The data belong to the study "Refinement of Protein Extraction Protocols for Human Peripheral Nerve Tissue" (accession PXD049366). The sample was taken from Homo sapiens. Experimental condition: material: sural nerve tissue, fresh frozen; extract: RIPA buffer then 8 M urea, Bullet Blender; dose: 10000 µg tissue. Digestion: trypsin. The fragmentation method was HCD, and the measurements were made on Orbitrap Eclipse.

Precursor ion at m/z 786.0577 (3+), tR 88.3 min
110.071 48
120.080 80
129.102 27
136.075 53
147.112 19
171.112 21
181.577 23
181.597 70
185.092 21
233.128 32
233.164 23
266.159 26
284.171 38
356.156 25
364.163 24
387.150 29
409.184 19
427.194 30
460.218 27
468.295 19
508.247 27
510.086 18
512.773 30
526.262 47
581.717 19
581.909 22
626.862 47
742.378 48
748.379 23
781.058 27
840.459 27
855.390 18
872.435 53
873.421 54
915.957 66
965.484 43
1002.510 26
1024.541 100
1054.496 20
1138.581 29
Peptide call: GGPGSAVSPYPTFNPSSDVAALHK (confidence 90%)
Modified residues: none | Precursor mass error: +0.7 ppm | Explained intensity: 73% | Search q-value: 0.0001 | From protein: Annexin A1 (ANXA1, P04083) | Protein positions: 30-53 | Protein's organism: Homo sapiens | Order not shown by the fragments: G1-S5, P9-Y10, P11-F13, P15-S16, S17-A20, A21-L22
Peak identities: {"y1 +K": 147.112, "y2 +H": 284.171, "y4 +AL": 468.295, "y8": 840.459, "y10 +PS": 1024.541, "y10^2": 512.773, "y11 +N": 1138.581, "y14^2 +PTF": 742.378, "y16^2 +PY": 872.435, "y17^2 +S": 915.957, "y18^2 +V": 965.484, "b5": 356.156, "b6 +A": 427.194, "b7 +V": 526.262, "b10 +SPY": 873.421, "y1-H2O": 129.102, "y2-H2O": 266.159, "b6-H2O": 409.184, "b7-H2O": 508.247, "b10-H2O": 855.390, "int(AV)": 171.112, "int(SP)": 185.092, "int(PSSD)": 387.150, "int(PTFN)": 460.218, "imm(H)": 110.071, "imm(F)": 120.080, "imm(Y)": 136.075}